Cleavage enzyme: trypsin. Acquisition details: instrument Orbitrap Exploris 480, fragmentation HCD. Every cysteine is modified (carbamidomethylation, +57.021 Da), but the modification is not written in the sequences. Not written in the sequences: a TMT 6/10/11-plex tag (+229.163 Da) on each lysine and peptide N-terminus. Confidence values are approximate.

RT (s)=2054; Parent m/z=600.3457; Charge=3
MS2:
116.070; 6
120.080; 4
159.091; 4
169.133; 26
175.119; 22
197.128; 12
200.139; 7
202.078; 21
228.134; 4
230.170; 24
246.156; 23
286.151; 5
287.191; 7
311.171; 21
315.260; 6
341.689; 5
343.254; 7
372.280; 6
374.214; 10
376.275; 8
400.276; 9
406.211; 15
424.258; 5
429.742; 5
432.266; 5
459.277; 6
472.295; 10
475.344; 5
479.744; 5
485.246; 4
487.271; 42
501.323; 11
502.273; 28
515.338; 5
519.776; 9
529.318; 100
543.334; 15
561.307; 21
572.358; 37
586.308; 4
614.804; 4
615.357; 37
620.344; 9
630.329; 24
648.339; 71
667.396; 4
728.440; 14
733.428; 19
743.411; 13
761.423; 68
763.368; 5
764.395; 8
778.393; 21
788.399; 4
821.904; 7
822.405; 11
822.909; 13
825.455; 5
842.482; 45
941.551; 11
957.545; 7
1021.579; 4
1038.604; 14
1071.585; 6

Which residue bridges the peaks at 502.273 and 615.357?
The step is 113.084; leucine or isoleucine (L/I) has residue mass 113.084 and matches it.

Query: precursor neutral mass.
The neutral mass is 1798.015 Da, from (m/z − 1.00728) × 3.

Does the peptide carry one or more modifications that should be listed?
No.

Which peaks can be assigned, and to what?
  175.12 y1
  374.21 y3
  502.27 y4
  615.36 y5
  728.44 y6
  842.48 y7
  941.55 y8
  1038.60 y9
  432.27 b2
  561.31 b3
  648.34 b4
  761.42 b5
  957.55 b7
  1071.59 b8
  286.15 y2-NH3
  485.25 y4-NH3
  825.46 y7-NH3
  1021.58 y9-NH3
  630.33 b4-H2O
  743.41 b5-H2O
  620.34 a4
  733.43 a5
  169.13 int. PV-CO
  197.13 int. PV
  200.14 int. NL-CO
  228.13 int. NL
  311.17 int. PVN
  424.26 int. LPVN
  230.17 intact tag

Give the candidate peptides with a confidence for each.
1. TTESLPVNLIQAQR	99%

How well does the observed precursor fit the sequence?
m/z calculated: 600.3457. Resulting error: +0.1 ppm.

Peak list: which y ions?
y1, y3, y4, y5, y6, y7, y8 and y9.

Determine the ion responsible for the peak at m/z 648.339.
m/z 648.339 is labelled b4, which refers to the first 4 residues (TTES), charge 1+.

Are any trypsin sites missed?
No, none.